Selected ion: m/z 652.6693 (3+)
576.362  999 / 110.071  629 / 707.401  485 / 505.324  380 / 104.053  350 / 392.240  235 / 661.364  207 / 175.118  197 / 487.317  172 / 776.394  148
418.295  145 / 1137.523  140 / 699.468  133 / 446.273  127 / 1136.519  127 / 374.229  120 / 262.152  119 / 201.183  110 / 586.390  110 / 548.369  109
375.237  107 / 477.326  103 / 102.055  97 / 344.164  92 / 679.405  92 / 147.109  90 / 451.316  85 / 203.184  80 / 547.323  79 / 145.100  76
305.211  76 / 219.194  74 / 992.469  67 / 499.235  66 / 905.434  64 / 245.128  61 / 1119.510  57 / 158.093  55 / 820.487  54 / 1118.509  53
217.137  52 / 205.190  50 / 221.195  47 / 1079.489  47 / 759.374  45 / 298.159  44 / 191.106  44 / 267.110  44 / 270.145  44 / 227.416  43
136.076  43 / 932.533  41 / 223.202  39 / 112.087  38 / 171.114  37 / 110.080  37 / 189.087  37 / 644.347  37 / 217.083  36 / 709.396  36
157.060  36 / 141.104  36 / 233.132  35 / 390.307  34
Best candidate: [iTRAQ8plex]-SLAMLGSSEDNTALSR
Posterior probability: 99%
Modifications: an iTRAQ 8-plex tag on the N-terminus; Elemental formula: C73[13C]7H138N23[15N]O30S; Theoretical neutral mass: 1954.9937 Da; Mass error: -3.9 ppm; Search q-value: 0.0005; Measured neutral mass: 1954.986 Da; Residues whose order the peaks leave open: none
Fragment annotation: 102.06 Imm-E | 104.05 Imm-M | 112.09 Imm-R-NH3 | 158.09 y1-NH3 | 171.11 internal-LG | 175.12 y1 | 189.09 internal-SE-CO | 217.08 internal-SE | 245.13 y2-NH3 | 262.15 y2 | 305.21 whole tag | 375.24 y3 | 392.24 b1 | 446.27 y4 | 477.33 a2 | 487.32 b2-H2O | 505.32 b2 | 547.32 y5 | 548.37 a3 | 576.36 b3 | 644.35 y6-NH3 | 661.36 y6 | 707.40 b4 | 759.37 y7-NH3 | 776.39 y7 | 820.49 b5 | 905.43 y8 | 992.47 y9 | 1079.49 y10 | 1118.51 y11-H2O | 1119.51 y11-NH3 | 1136.52 y11 | 1137.52 y11 iso1

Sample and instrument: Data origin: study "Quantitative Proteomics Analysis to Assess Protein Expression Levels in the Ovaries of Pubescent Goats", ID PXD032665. The biological material was derived from Capra hircus. Sample conditions: strain: Anhui white goat; material: ovary; itraq mix: prepubertal and pubertal ovaries. Enzyme: trypsin. Note that the instrument was Q Exactive HF.